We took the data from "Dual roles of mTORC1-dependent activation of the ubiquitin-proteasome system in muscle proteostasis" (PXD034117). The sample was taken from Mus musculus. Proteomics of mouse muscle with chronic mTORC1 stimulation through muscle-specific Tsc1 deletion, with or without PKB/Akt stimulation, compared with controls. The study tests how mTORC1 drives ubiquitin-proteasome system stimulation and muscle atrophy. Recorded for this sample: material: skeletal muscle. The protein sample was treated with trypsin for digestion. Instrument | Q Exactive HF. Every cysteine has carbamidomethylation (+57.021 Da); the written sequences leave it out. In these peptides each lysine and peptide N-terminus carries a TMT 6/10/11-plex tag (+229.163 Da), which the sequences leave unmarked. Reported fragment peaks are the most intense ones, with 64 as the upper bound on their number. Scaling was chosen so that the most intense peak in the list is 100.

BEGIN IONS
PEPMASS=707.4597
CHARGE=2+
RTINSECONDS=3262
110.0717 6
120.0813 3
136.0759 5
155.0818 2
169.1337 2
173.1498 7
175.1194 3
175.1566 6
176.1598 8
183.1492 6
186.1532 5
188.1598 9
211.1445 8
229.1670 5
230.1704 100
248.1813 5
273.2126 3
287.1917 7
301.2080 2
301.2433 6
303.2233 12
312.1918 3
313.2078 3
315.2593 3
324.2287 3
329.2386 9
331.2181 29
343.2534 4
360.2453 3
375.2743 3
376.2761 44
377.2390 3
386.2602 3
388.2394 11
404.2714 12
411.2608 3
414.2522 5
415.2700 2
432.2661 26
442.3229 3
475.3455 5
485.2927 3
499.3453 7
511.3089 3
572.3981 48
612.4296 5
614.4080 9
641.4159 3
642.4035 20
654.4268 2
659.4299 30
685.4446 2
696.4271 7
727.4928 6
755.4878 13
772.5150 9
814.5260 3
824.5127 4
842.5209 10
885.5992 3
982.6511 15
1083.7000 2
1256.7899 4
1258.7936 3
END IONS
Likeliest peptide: TTPLLSPVK 0.99
Mods: only the fixed ones
Chemical formula: C60[13C]8H118N12[15N]2O17
Matched intensity: 73%
Bonds covered: 8 of 8
Residues whose order the peaks leave open: none
Fragment ions:
183.1492 int. PL-CO
211.1445 int. PL
230.1704 tag ion
303.2233 a1
312.1918 int. TPL
324.2287 int. PLL
331.2181 b1
376.2761 y1
404.2714 a2
411.2608 int. PLLS
414.2522 b2-H2O
432.2661 b2
475.3455 y2
511.3089 b3-H2O
572.3981 y3
614.4080 a4
641.4159 y4-H2O
642.4035 b4
659.4299 y4
727.4928 a5
755.4878 b5
772.5150 y5
814.5260 a6
824.5127 b6-H2O
842.5209 b6
885.5992 y6
982.6511 y7
1083.7000 y8